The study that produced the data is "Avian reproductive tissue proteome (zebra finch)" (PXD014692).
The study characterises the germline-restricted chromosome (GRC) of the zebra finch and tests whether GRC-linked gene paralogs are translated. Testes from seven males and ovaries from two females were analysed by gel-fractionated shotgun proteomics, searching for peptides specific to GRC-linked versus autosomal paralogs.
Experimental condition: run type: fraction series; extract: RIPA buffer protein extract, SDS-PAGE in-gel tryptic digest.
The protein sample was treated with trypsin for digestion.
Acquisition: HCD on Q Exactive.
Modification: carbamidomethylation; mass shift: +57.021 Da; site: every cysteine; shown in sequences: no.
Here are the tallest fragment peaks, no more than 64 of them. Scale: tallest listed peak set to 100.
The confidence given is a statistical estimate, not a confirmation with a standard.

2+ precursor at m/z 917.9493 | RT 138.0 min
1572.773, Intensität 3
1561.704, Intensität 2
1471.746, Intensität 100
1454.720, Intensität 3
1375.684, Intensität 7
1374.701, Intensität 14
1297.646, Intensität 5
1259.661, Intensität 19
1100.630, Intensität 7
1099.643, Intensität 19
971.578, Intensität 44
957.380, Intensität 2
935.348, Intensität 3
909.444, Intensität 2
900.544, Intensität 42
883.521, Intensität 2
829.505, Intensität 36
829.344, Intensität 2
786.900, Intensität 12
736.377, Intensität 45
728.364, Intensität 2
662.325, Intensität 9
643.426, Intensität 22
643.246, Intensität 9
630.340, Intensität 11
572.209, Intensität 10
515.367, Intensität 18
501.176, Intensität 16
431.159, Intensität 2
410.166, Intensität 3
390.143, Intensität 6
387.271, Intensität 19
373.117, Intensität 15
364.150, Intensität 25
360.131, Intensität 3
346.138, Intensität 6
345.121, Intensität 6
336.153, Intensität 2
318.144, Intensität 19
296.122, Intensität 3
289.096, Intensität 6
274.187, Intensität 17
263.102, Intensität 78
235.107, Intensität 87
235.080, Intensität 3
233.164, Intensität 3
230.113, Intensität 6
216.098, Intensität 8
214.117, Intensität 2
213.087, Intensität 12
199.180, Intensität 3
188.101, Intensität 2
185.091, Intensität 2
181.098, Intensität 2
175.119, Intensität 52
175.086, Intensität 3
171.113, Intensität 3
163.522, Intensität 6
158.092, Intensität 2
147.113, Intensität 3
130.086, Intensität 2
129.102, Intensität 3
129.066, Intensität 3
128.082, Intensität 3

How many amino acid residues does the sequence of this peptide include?
Residues: 15.

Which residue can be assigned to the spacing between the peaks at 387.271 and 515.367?
The gap equals 128.096 and corresponds to lysine (K), which has a residue mass of 128.095.

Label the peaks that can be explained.
y12 at 1471.75, a2 at 235.11, b2 at 263.10, y1 at 175.12, y12^2 at 736.38, y8 at 971.58, y7 at 900.54, y6 at 829.51, b3 at 364.15, y5 at 643.43, y10 at 1259.66, y3 at 387.27, y9 at 1099.64, y4 at 515.37, y2 at 274.19, internal-PDCQ at 501.18, internal-PDC at 373.12, y11 at 1374.70, internal-PD at 213.09, y13^2 at 786.90, y10^2 at 630.34, internal-PDCQA at 572.21, internal-PDCQAA at 643.25, internal-CQ at 289.10, b3-H2O at 346.14, internal-CQA at 360.13, b8 at 935.35, y12-NH3 at 1454.72, b13 at 1561.70, p-NH3^2 at 909.44, internal-PD-CO at 185.09, y7-NH3 at 883.52, y1-NH3 at 158.09, a3 at 336.15

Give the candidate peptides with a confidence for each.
{"DFTPDCQAAWQKLVR": "99%"}

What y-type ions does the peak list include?
y1, y2, y3, y4, y5, y6, y7, y8, y9, y10, y11, y12 and y13.

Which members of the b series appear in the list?
b2, b3, b8 and b13.